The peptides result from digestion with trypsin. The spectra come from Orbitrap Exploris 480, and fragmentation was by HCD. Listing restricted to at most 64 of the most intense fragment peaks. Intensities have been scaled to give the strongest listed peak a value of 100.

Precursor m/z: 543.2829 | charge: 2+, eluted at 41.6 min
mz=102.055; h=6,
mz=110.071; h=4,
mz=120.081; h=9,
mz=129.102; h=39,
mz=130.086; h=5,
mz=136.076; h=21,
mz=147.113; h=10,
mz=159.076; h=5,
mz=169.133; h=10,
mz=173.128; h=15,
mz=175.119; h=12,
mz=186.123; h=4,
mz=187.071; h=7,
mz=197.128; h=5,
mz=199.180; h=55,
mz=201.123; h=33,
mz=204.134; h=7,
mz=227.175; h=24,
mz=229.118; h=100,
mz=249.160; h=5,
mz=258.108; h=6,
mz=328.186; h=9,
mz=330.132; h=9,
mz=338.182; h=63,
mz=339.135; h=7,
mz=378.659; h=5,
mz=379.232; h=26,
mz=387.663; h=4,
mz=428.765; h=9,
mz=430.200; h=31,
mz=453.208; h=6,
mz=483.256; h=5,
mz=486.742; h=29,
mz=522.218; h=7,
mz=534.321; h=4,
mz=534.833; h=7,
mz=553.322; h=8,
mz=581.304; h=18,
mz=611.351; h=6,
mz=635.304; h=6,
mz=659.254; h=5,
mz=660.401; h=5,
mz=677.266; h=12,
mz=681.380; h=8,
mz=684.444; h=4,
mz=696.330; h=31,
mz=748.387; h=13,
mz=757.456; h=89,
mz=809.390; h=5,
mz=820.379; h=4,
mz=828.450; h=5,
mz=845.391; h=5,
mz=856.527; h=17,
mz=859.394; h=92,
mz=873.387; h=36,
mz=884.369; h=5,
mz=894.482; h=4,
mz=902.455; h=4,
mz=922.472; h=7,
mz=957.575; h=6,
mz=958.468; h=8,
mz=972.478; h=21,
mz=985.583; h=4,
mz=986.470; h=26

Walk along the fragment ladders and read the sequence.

The precursor ion at m/z 543.2829 carries charge 2+, so its neutral mass is 1084.551 Da.

y series read C-terminus first; origin at water plus a proton (19.018):
y1 175.119: +156.101 = R
y2 338.182: +163.063 = Y
y3 453.208: +115.026 = D
y4 581.304: +128.096 = K
y5 696.330: +115.026 = D
y6 859.394: +163.064 = Y
y7 972.478: +113.084 = L/I
Mass difference, last y ion to MH+: 113.08 = L/I

The b series goes from the N-terminus, and its starting value is a proton (1.007):
b2 227.175: +226.168 = perhaps L/I + L/I
b? 748.387: +521.212 = unidentified residues
Step from the last b ion to MH+ less water: 319.16 = perhaps R + Y (order unknown)

The matching peptide is ILYDKDYR; 1084.555 Da is its calculated mass. The steps do not tell L from I, so the letters chosen there are not shown by the ladders.

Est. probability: 0.99
Marked peaks:
136.08	immonium Y
175.12	y(1)+
199.18	a(2)+
227.18	b(2)+
338.18	y(2)+
430.20	y(6)++
453.21	y(3)+
486.74	y(7)++
522.22	int. YDKD
581.30	y(4)+
696.33	y(5)+
748.39	b(6)+
859.39	y(6)+
972.48	y(7)+